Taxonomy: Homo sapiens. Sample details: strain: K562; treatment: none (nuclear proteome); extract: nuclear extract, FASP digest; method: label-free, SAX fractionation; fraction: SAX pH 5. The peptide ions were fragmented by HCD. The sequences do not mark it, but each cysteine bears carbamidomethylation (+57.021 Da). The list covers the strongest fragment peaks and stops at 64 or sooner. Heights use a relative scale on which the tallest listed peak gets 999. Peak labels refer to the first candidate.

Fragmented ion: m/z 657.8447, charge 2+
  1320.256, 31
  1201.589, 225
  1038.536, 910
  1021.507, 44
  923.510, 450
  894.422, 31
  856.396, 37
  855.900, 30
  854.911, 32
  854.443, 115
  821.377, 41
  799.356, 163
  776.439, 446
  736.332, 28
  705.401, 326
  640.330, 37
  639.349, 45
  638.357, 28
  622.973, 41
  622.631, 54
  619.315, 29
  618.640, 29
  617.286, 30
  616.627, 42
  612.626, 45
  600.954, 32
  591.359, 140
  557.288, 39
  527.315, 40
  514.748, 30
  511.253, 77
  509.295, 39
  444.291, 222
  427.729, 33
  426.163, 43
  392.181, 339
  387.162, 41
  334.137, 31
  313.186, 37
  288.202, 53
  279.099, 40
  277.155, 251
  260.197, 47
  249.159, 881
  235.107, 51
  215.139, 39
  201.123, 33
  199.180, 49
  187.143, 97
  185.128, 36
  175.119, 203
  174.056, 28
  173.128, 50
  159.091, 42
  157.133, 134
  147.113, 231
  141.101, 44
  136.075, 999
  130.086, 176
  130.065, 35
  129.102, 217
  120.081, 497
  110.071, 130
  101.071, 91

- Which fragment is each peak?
  y1 = 175.119 | y2 = 288.202 | y4 = 444.291 | y5 = 591.359 | y6 = 705.401 | y7 = 776.439 | y8 = 923.510 | y9 = 1038.536 | y10 = 1201.589 | b2 = 277.155 | b3 = 392.181 | y9-NH3 = 1021.507 | y9-NH3 2+ = 511.253 | a2 = 249.159 | internal-YD = 279.099 | internal-DFA = 334.137 | internal-YDF = 426.163 | imm(F) = 120.081 | imm(Y) = 136.075

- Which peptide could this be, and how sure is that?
  IYDFANFGVLR (99%)

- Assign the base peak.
  m/z 136.075 represents imm(Y), namely the immonium ion of tyrosine.

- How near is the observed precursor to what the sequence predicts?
  Referenced to the computed m/z of 657.8457, the error is -1.5 ppm.